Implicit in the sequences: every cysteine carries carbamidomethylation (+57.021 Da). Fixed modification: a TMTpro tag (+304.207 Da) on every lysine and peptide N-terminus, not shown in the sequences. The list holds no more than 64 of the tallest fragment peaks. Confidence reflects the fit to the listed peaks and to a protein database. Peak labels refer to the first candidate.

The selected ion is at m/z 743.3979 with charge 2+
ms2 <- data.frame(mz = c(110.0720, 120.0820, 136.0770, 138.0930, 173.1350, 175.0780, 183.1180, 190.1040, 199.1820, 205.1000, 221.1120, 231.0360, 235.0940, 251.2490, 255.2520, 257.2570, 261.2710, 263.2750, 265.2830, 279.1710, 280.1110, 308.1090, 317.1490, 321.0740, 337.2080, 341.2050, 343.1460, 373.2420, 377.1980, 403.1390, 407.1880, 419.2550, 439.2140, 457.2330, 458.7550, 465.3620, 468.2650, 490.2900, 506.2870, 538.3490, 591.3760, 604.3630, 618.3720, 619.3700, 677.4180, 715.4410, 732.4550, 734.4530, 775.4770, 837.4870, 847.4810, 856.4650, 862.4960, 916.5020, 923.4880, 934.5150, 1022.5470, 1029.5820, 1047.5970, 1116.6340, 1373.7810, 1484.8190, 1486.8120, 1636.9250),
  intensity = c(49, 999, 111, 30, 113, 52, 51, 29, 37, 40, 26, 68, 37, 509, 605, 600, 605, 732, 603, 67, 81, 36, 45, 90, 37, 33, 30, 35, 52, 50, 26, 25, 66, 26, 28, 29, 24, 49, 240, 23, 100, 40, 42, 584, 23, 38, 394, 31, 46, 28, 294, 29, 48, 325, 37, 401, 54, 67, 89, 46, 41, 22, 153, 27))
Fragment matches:
120.0820: imm(F)
279.1710: y2
506.2870: b2
591.3760: a3
619.3700: b3
732.4550: b4
847.4810: b5
916.5020: b6-H2O
934.5150: b6
1029.5820: b7-H2O
1047.5970: b7
Interpretation: SNILDSICFL [near certain]
Chemical formula: C60[13C]7H109N13[15N]2O20S
Calculated monoisotopic mass: 1484.7870 Da
Share of listed intensity explained: 38%
Bonds covered: 7 of 9
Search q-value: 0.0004
Protein's organism: Cricetulus griseus
Observed mass: 1484.781 Da
Peptide ends: one end was not made by the enzyme

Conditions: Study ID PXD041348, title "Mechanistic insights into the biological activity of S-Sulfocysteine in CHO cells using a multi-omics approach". The sample was obtained from Cricetulus griseus. Experimental condition: run type: fraction series; strain: CHO-K1 GS; material: cells; extract: tryptic peptides, high pH reversed-phase fraction; fraction: fraction 3. The sample was digested using trypsin. Tandem mass spectra were obtained on timsTOF Pro.